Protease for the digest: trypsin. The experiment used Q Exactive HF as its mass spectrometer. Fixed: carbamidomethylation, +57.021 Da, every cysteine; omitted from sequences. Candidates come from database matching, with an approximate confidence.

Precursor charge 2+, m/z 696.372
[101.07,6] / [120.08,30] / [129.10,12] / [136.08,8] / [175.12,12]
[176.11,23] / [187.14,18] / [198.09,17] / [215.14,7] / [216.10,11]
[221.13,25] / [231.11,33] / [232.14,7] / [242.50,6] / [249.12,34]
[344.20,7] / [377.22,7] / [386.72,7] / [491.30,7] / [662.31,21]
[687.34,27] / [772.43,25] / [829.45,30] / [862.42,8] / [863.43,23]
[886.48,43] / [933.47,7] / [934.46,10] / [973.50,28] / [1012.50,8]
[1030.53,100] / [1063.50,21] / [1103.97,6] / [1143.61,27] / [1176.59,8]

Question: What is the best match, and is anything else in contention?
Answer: FTIGSGGPGQLTTR - 90%

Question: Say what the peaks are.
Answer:
- 1030.53: y11
- 886.48: y9
- 249.12: b2
- 231.11: b2-H2O
- 120.08: immonium F
- 829.45: y8
- 973.50: y10
- 1143.61: y12
- 772.43: y7
- 221.13: a2
- 187.14: int. TI-CO
- 175.12: y1
- 1012.50: y11-H2O
- 344.20: b3-H2O
- 377.22: y3
- 215.14: int. TI
- 386.72: y7++
- 101.07: immonium Q